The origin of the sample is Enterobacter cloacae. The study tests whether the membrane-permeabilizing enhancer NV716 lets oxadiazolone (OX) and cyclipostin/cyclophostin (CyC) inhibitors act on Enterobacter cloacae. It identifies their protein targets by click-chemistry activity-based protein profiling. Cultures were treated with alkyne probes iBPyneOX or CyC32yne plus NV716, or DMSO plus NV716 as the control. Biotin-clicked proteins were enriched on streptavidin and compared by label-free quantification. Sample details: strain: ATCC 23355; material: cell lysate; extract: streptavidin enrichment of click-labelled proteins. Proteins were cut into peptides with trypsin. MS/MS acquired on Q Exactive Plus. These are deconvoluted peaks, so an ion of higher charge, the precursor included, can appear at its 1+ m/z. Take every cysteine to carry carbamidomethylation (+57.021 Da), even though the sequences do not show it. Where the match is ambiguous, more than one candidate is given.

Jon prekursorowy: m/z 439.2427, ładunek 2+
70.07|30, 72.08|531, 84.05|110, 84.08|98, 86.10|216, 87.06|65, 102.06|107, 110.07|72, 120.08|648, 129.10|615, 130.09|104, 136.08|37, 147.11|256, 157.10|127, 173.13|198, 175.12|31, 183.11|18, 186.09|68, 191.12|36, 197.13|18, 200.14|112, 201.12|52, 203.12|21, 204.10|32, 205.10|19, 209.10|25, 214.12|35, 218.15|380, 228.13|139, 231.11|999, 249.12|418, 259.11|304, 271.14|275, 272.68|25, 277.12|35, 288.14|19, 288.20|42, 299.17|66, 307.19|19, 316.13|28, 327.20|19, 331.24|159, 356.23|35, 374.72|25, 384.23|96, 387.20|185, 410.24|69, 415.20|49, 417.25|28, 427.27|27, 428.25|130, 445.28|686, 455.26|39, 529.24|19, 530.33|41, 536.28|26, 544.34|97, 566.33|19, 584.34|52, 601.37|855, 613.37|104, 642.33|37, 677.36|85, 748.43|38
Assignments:
y1 +K	147.11
y2 +A	218.15
y3 +L	331.24
y4 +N	445.28
y5 +V	544.34
y5++	272.68
y6 +G	601.37
y7 +F	748.43
y7++	374.72
b2 +EF	277.12
y1-H2O	129.10
y1-NH3	130.09
y2-H2O	200.14
y2-NH3	201.12
y4-H2O	427.27
y4-NH3	428.25
y6-NH3	584.34
b2-H2O	259.11
b3-H2O	316.13
b4-H2O	415.20
b5-H2O	529.24
b6-H2O	642.33
a1	102.06
a2	249.12
int. GV	157.10
int. FG	205.10
int. VN	214.12
int. NL	228.13
int. GVN	271.14
int. NLA	299.17
int. VNL	327.20
int. GVNL	384.23
V immonium	72.08
E-H2O immonium	84.05
K-NH3 immonium	84.08
L/I immonium	86.10
N immonium	87.06
F immonium	120.08
Interpretation: EFGVNLAK (0.99)
Modified residues: none
Formula: C40H64N10O12
Precursor mass error: +0.4 ppm
Intensity explained: 75%
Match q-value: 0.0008
Observed mass: 876.471 Da
Residues the ladder does not order: none